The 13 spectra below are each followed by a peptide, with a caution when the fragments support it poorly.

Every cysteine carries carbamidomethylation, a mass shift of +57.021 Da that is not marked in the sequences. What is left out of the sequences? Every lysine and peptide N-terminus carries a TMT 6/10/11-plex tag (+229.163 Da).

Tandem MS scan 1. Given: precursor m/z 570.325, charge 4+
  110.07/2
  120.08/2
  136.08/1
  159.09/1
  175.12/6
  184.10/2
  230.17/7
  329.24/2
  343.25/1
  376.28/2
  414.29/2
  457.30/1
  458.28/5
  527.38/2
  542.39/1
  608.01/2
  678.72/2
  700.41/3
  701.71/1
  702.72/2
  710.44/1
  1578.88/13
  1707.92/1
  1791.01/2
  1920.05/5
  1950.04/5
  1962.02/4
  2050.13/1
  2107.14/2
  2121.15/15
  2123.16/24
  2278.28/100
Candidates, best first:
  VELEAALQQAKEELAR plus a sodium ion in place of a proton (+21.982 Da), site not determined, probability 40%
  something unlisted, probability 60%
Assigned peaks: y1 175.12, cleaved tag 230.17, b1 329.24, b2 458.28, b4 700.41, y12 1578.88, y13 1707.92, b12 1791.01, b13 1920.05, y15 1950.04, precursor 2278.28

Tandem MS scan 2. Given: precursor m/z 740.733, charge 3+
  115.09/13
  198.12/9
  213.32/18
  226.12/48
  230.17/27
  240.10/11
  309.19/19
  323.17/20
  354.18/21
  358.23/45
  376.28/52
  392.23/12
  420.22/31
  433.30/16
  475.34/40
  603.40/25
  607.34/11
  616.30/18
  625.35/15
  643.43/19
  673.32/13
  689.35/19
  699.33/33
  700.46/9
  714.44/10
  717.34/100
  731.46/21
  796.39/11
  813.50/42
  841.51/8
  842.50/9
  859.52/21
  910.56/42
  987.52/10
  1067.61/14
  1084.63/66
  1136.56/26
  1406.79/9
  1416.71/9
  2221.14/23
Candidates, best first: none found

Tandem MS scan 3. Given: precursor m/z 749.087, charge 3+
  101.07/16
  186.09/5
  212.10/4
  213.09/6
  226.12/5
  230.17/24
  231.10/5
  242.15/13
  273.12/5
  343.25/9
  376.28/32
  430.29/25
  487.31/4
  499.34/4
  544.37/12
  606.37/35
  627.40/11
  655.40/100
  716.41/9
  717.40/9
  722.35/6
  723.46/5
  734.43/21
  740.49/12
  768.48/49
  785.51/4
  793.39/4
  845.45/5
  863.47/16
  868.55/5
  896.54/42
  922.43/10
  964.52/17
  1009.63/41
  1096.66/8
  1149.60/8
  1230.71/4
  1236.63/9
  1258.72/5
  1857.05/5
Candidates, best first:
  ISPQIQLSGQTEQTQ(deam)K, probability 95%
Order not shown by the fragments: P3-Q4, G9-Q10, T14-Q15
Assigned peaks: imm Q 101.07, int(GQ) 186.09, int(TE-18) 213.09, int(PQ) 226.12, cleaved tag 230.17, int(TE) 231.10, int(QI) 242.15, int(SGQ) 273.12, b1 343.25, y1 376.28, b2 430.29, y2-18 487.31, a3 499.34, y3 606.37, a4 627.40, b4 655.40, y4-18 716.41, y4-17 717.40, y4 734.43, a5 740.49, b5 768.48, y5-18 845.45, y5 863.47, a6 868.55, b6 896.54, y6 964.52, b7 1009.63, b8 1096.66, y8 1149.60, y9 1236.63

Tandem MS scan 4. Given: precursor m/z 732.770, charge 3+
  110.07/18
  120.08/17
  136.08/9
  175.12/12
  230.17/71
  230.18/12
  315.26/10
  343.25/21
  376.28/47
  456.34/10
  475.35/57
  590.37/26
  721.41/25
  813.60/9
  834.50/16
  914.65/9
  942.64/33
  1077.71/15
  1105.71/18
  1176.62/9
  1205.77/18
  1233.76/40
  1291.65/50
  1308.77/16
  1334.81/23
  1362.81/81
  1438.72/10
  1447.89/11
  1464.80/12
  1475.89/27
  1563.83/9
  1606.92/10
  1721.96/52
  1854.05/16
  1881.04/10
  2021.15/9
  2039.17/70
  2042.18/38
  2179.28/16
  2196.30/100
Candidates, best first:
  LLKEYQELMN(deam)VK, probability 99%
Order not shown by the fragments: none
Assigned peaks: imm Y 136.08, cleaved tag 230.17, a1 315.26, b1 343.25, y1 376.28, b2 456.34, y2 475.35, y3 590.37, y4 721.41, b3 813.60, y5 834.50, a4 914.65, b4 942.64, a5 1077.71, b5 1105.71, a6 1205.77, b6 1233.76, a7 1334.81, b7 1362.81, a8 1447.89, b8 1475.89, b9 1606.92, b10 1721.96, y11 1854.05, precursor 2196.30

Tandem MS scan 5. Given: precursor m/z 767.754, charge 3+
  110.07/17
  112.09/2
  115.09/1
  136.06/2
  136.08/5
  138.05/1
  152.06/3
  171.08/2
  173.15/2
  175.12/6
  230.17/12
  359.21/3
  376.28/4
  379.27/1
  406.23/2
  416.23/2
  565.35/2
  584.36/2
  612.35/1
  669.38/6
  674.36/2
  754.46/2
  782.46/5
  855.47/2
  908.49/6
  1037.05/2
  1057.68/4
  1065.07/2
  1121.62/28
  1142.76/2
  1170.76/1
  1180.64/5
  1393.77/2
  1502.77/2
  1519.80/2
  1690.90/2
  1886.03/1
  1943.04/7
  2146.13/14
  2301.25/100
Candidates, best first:
  EGPVGLP(ox)GIDGRP(ox)GPIGPAGAR, probability 35%
  something unlisted, probability 65%
Assigned peaks: imm R-17 112.09, y1 175.12, cleaved tag 230.17, b1 359.21, b2 416.23, a4 584.36, b4 612.35, b5 669.38, a6 754.46, b6 782.46, y10 908.49, y12 1121.62, b10 1180.64, b12 1393.77, y16-17 1502.77, y16 1519.80, y20 1886.03, y21 1943.04, precursor 2301.25

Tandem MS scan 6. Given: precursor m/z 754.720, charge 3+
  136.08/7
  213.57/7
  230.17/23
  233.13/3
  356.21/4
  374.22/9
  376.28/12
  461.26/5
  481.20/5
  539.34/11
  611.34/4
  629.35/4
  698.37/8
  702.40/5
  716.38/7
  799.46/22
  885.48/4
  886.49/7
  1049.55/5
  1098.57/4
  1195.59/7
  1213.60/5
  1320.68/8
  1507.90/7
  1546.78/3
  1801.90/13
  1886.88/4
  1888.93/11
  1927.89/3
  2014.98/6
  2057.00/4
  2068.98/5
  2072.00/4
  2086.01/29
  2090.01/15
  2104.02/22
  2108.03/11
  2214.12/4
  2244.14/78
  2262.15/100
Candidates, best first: unassigned

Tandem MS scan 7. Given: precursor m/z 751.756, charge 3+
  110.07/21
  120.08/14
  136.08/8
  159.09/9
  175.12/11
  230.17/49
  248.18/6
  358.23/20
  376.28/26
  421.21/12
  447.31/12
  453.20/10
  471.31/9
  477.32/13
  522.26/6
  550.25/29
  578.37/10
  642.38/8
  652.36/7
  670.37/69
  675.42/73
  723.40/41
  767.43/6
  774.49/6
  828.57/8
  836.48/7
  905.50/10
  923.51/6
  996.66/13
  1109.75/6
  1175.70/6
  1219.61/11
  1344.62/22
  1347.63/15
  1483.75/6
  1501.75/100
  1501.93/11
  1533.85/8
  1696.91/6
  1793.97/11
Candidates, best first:
  QPSQPPPQ(deam)EIFVPTTK, probability 95%
Order not shown by the fragments: P2-Q4, P6-E9, I10-F11
Assigned peaks: imm F 120.08, cleaved tag 230.17, b1 358.23, y1 376.28, int(PPPQ(deam)) 421.21, int(PPQ(deam)E) 453.20, y2 477.32, int(PPPQ(deam)E) 550.25, y3 578.37, a4 642.38, b4-18 652.36, b4 670.37, y4 675.42, b5 767.43, y5 774.49, b9 1219.61

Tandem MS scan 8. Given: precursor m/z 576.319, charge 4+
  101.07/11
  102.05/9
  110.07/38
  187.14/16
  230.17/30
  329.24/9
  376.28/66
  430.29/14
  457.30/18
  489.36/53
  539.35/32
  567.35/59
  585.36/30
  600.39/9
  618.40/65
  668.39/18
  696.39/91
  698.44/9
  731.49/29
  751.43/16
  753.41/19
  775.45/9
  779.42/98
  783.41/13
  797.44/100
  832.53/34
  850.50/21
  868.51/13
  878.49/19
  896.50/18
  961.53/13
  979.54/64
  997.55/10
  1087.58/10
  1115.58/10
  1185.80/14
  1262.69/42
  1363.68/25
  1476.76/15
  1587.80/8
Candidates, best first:
  VQQLQISVDQHGDNLK + a sodium ion in place of a proton (+21.982 Da) (site open), probability 90%
Assigned peaks: imm Q 101.07, imm H 110.07, cleaved tag 230.17, b1 329.24, y1 376.28, b2 457.30, y2 489.36, b3-18 567.35, b3 585.36, b4 698.44, y5 775.45, b9 1262.69, y10 1363.68, y11 1476.76, y12-17 1587.80

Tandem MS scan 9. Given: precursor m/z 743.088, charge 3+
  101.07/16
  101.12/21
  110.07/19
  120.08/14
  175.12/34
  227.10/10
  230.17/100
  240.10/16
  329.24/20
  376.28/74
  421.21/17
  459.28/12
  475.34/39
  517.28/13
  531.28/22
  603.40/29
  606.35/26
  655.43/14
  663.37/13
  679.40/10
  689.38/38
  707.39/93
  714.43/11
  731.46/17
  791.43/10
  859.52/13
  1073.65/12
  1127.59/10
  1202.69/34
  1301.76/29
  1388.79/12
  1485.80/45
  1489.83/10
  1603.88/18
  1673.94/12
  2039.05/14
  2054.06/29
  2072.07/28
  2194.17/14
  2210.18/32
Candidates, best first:
  QTFTPPPQ(deam)LQQQQVK, probability 90%
Order not shown by the fragments: Q1-T2, P5-Q8, L9-Q10
Assigned peaks: imm Q 101.07, imm F 120.08, cleaved tag 230.17, y1 376.28, int(PPPQ(deam)) 421.21, b2 459.28, y2 475.34, y3 603.40, b3 606.35, a4 679.40, b4-18 689.38, b4 707.39, y4-17 714.43, y4 731.46, y5 859.52, b8 1127.59

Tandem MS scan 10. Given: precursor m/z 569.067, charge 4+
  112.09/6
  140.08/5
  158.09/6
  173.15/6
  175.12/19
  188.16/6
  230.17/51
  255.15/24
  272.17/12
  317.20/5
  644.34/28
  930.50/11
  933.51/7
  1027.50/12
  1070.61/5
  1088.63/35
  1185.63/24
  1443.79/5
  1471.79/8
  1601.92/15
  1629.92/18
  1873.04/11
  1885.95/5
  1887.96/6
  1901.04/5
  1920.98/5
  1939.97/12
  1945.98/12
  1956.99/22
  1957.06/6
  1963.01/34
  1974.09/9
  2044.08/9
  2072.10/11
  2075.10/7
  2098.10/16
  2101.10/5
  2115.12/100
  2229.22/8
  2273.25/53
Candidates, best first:
  SNQN(-nh3)GKDSKPSSTPR, probability 35%
  SN(-nh3)QNGKDSKPSSTPR, probability 35%
  something unlisted, probability 30%
Assigned peaks, assuming the first: imm R-17 112.09, y1-17 158.09, y1 175.12, cleaved tag 230.17, y2-17 255.15, y2 272.17, b1 317.20, y6 644.34, b6 1070.61, y8 1088.63, b7 1185.63, a9 1601.92, b9 1629.92, a12 1873.04, b12 1901.04, y14 1957.06, precursor 2273.25

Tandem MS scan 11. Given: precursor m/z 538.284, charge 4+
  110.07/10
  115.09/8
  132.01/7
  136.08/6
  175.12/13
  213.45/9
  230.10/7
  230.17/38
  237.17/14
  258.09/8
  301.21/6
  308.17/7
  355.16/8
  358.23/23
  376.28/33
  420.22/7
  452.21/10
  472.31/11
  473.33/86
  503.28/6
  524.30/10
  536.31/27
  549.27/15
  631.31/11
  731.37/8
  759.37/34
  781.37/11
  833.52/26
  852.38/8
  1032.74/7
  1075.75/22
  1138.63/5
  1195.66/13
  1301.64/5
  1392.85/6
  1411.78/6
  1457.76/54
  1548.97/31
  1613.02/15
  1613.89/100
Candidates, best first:
  QP(ox)CQPPPQEPCIPK, probability 40%
  something unlisted, probability 60%
Assigned peaks: cleaved tag 230.17, y2(2+) 237.17, int(PQE) 355.16, b1 358.23, y1 376.28, int(QPPP) 420.22, int(PPQE) 452.21, y2 473.33, int(PPPQE) 549.27, b3 631.31, a4 731.37, b4 759.37

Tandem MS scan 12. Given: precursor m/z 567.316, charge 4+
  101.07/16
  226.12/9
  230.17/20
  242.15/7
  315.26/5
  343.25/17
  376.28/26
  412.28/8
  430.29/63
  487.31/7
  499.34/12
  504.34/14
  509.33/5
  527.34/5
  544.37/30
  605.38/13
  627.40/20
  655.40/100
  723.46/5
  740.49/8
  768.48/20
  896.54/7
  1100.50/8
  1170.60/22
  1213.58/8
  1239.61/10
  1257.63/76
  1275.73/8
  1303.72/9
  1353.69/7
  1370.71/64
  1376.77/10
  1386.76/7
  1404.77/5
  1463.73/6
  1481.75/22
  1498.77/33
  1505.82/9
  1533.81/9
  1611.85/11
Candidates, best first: none found

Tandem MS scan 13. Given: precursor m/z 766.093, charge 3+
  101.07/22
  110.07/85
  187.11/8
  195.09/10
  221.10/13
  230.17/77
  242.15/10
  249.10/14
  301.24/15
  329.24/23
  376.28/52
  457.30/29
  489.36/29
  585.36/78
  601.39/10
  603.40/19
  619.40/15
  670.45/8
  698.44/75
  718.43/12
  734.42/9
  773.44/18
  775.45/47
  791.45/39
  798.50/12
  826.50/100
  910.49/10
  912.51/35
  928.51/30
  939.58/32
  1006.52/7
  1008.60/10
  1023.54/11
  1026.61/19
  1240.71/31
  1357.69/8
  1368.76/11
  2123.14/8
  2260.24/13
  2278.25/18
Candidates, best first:
  VQQLQISVDQH(ox)GDNLK, probability 60%
  something unlisted, probability 40%
Assigned peaks: imm Q 101.07, imm H 110.07, int(SV) 187.11, cleaved tag 230.17, int(QL) 242.15, a1 301.24, b1 329.24, y1 376.28, b2 457.30, y2 489.36, b3 585.36, y3 603.40, a4 670.45, b4 698.44, y4 718.43, y5 775.45, a5 798.50, b5 826.50, y6-18 910.49, y6 928.51, b6 939.58, b7-18 1008.60, b7 1026.61, b9 1240.71, y10 1357.69, b10 1368.76

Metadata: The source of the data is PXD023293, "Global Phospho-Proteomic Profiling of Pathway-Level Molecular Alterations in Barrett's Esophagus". This one is from Homo sapiens. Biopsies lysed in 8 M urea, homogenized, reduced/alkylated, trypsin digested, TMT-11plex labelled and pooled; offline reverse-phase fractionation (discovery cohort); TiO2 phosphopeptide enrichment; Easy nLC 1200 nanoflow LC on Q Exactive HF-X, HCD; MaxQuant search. The enzyme used for digestion was trypsin. Recorded on Q Exactive HF-X. Fragments with a clear isotope pattern were recalculated as singly charged ions.